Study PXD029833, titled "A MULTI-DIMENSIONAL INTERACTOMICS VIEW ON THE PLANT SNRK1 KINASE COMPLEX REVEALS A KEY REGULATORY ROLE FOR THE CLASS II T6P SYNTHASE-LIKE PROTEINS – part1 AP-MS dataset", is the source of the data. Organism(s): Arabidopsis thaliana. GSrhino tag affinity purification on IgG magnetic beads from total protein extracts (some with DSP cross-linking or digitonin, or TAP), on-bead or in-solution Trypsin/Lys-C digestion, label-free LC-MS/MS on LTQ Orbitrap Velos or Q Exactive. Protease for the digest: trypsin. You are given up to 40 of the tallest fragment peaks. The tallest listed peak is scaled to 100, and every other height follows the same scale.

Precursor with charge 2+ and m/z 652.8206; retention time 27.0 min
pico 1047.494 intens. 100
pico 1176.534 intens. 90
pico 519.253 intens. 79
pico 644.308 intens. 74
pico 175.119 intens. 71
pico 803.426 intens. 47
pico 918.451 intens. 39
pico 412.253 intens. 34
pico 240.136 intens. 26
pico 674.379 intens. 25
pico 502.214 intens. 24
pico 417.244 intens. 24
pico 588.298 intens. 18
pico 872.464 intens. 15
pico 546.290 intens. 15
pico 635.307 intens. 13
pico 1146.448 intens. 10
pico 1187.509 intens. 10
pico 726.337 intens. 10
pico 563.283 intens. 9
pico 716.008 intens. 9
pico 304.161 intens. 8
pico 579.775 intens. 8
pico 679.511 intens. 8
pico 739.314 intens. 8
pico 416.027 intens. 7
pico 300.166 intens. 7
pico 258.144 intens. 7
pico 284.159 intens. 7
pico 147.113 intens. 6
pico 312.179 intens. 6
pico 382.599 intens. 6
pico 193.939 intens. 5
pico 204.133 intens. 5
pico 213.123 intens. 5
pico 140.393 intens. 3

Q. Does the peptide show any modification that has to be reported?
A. No, there is none to report.

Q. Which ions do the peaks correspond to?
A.
| m/z | ion |
|---|---|
| 175.119 | y1 +R |
| 304.161 | y2 +E |
| 417.244 | y3 +L |
| 546.290 | y4 +E |
| 674.379 | y5 +K |
| 803.426 | y6 +E |
| 918.451 | y7 +D |
| 1047.494 | y8 +E |
| 1176.534 | y9 +E |
| 258.144 | b2 +KE |
| 502.214 | b4 +ED |
| 240.136 | b2-H2O |
| 644.308 | precursor-NH3++ |

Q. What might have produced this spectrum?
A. KEEDEKELER, probability 99%
Probably mixed in: DRHESGGYEDSYHNHR (3+, m/z 653.61): y2 312.179, y4 563.283, y5 726.337, b7 739.314, b10 1146.448